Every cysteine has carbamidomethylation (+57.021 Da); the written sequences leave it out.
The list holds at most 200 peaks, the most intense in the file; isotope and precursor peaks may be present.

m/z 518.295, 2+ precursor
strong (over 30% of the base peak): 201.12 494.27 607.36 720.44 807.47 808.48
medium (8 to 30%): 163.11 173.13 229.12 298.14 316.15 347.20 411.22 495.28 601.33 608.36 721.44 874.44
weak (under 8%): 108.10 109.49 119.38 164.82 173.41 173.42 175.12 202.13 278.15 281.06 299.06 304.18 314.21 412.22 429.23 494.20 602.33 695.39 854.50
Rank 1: DLSLIFTAR [99%]
Calculated monoisotopic mass: 1034.5760 Da
Cleavages seen: 6 of 8
Protein match: Major facilitator superfamily protein (FEAC_14680, A0A0D8FU74)
Protein positions: 18-26
Stretches of unproven order: D1-L2, T7-A8
Peak annotations: 807.47: y7, 201.12: a2, 607.36: y5, 494.27: y4, 808.48: y7 iso1, 720.44: y6, 298.14: b3-H2O, 229.12: b2, 316.15: b3, 608.36: y5 iso1, 411.22: b4-H2O, 495.28: y4 iso1, 721.44: y6 iso1, 347.20: y3, 175.12: y1, 202.13: a2 iso1, 429.23: b4, 304.18: y5++, 314.21: LSL internal

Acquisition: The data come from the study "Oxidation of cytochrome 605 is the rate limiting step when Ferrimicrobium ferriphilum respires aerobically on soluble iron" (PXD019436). The sample was prepared from Ferrimicrobium acidiphilum DSM 19497. Digestion enzyme: trypsin. Tandem mass spectra were obtained on Orbitrap Fusion by means of HCD fragmentation.